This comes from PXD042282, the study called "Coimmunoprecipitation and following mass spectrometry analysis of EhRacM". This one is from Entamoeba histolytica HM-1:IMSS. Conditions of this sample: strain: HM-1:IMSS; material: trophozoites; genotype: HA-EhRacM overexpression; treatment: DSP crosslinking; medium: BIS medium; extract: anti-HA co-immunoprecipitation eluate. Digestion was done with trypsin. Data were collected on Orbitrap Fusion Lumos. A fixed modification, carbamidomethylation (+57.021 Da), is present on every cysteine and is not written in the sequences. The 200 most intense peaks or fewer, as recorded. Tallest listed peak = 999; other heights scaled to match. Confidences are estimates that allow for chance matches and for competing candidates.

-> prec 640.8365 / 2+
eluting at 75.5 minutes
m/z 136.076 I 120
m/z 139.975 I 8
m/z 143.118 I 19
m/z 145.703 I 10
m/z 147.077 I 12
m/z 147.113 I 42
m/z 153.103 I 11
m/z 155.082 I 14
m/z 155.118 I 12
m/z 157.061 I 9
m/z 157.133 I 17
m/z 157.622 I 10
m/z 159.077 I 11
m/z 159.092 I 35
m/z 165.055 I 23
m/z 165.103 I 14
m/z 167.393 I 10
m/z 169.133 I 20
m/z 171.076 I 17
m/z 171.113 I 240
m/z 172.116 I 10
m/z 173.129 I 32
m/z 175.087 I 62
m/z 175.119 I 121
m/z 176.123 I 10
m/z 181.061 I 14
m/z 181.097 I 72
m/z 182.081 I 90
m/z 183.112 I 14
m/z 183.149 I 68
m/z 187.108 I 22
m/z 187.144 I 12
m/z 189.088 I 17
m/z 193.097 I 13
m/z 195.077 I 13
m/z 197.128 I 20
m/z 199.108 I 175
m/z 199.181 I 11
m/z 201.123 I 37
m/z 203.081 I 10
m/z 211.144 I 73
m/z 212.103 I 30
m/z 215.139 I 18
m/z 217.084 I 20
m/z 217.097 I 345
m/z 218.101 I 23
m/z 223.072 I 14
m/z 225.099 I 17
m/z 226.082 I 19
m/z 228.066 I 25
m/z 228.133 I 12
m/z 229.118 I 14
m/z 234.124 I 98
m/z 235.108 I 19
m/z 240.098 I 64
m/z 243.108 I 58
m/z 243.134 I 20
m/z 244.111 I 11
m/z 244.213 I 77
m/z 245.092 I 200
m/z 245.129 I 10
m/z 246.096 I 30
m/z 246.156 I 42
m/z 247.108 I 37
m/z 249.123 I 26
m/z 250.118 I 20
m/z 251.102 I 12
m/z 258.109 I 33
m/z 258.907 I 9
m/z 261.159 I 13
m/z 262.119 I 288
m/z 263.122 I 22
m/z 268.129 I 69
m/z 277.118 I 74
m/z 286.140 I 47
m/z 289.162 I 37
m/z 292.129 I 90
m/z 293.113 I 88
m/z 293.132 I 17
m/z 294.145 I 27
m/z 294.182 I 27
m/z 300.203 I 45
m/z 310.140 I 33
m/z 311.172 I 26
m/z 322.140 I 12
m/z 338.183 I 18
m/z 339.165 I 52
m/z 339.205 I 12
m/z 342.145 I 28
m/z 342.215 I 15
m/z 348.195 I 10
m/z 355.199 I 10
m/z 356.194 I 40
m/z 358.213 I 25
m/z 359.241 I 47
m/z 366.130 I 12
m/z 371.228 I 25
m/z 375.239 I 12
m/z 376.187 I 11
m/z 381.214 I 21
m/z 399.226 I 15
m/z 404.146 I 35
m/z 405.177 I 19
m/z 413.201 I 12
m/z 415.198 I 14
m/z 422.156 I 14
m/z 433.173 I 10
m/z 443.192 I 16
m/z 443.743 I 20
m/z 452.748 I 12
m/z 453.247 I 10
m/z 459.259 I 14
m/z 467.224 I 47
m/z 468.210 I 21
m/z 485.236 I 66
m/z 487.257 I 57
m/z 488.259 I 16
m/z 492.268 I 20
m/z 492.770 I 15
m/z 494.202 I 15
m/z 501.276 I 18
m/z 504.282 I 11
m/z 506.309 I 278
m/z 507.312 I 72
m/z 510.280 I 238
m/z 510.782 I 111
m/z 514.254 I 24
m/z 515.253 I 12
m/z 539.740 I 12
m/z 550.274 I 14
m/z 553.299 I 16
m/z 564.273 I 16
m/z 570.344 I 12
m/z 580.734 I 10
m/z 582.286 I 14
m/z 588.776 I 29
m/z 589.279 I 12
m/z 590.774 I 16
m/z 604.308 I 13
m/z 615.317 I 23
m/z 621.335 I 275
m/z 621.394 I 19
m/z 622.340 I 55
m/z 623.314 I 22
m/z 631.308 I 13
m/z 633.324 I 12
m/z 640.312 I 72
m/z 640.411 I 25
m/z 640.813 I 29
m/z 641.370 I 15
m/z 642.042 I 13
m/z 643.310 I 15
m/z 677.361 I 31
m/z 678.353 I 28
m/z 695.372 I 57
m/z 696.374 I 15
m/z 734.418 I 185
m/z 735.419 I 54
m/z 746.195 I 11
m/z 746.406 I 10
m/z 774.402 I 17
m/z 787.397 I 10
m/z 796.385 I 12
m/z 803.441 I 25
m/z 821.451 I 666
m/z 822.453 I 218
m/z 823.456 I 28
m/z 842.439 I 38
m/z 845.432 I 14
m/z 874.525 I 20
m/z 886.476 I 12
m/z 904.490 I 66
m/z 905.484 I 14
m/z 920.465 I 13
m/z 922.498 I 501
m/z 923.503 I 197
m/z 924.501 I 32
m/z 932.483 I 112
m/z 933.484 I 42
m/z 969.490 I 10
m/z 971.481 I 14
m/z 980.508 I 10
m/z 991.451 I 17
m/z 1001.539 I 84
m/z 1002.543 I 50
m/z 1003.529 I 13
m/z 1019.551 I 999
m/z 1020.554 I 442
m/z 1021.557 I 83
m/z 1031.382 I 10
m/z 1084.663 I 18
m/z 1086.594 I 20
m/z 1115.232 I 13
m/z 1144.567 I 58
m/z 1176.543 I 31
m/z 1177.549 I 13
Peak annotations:
ion	m/z
y1	175.119
y2	246.156
y3	359.241
y4	506.309
y5	621.335
y5^2+	311.172
y6	734.418
y7	821.451
y8	922.498
y9	1019.551
y9^2+	510.280
b2	262.119
y3-17	342.215
y5-17	604.308
y7-18	803.441
y8-18	904.490
y8-18^2+	452.748
y9-18	1001.539
y9-18^2+	501.276
b2-17	245.092
b3-17	342.145
b4-17	443.192
b6-17	643.310
a2	234.124
TS-18 internal	171.076
PT-28 internal	171.113
SL-28 internal	173.129
PT-18 internal	181.097
SL-18 internal	183.112
TS internal	189.088
PT internal	199.108
SL internal	201.123
NP internal	212.103
LD internal	229.118
FL internal	261.159
PTS-18 internal	268.129
PTS internal	286.140
LDF internal	376.187
PTSL internal	399.226
PTSLD internal	514.254
PT-28 internal isotope	172.116
y1 isotope	176.123
b2-17 isotope	246.096
b2 isotope	263.122
y8-18^2+ isotope	453.247
y4 isotope	507.312
y9^2+ isotope	510.782
PTSLD internal isotope	515.253
y5 isotope	622.340
y6 isotope	735.419
y7 isotope	822.453
y7 2nd isotope	823.456
y8 isotope	923.503
y8 2nd isotope	924.501
y9-18 isotope	1002.543
y9 isotope	1020.554
y9 2nd isotope	1021.557
Leading candidate: FNPTSLDFLAR (high, 99%)
Elemental formula: C59H89N15O17 | Calculated monoisotopic mass: 1279.6561 Da | Error: +1.8 ppm | Bond coverage: 9 of 10 | Organism: Entamoeba histolytica | Precursor neutral mass: 1279.658 Da | Residues the ladder does not order: F1-N2